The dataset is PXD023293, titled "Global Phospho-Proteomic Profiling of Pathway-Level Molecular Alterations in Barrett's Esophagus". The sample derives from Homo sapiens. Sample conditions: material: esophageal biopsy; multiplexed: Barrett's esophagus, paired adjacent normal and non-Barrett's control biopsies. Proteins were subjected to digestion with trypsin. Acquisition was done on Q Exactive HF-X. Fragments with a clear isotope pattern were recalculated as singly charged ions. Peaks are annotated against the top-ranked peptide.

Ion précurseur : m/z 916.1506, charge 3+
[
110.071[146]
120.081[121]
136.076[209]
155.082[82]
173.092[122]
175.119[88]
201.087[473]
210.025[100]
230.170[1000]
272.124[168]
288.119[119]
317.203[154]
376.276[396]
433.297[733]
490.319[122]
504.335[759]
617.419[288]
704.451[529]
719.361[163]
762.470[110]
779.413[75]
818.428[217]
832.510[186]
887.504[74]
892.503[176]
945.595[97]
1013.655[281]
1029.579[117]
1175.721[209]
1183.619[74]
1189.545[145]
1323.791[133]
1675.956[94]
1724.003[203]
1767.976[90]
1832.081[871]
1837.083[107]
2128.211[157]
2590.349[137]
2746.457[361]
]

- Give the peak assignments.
  376.276: y1, 433.297: y2, 504.335: y3, 617.419: y4, 704.451: y5, 832.510: y6, 945.595: y7, 1724.003: y11, 1837.083: y12, 2128.211: y14, 201.087: b2, 272.124: b3, 173.092: a2, 2746.457: prec, 288.119: internal-AES, 762.470: internal-YQIK[+229.1629], 779.413: internal-K[+229.1629]YEE, 136.076: imm Y, 230.170: intact tag

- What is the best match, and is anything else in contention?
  {"AEAESMYQIK[+229.1629]YEELQSLAGK[+229.1629]": "very high"}

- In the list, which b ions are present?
  b2 and b3.